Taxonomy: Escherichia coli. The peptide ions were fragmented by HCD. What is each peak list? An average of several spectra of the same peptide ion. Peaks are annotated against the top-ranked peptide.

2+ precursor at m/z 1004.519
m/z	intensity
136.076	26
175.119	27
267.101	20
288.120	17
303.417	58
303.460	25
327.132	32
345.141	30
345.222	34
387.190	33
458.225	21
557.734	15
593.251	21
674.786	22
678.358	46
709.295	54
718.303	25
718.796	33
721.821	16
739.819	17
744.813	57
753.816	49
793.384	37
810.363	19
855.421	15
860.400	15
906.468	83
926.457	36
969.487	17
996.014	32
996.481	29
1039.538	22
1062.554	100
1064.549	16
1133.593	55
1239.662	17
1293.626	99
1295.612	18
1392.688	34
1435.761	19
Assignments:
267.101	y2 +M[Oxidation]T
855.421	y7
926.457	y8 +A
1039.538	y9 +I
1239.662	y11 +SL
1435.761	y13 +PV
288.120	b3 +DAT
345.141	b4 +G
458.225	b5 +I
969.487	b10
327.132	b4-H2O
1064.549	b11-H2O
996.014	precursor-NH3 2+
387.190	int(TGID)
Candidate sequences: {"DATGIDPVSLIAFDKVVM[Oxidation]T": 0.99}
Chemical formula: C89H146N20O30S; Calculated mass: 2007.0234 Da; Source protein: Large ribosomal subunit protein uL4 (rplD, P60723); Taxon: Escherichia coli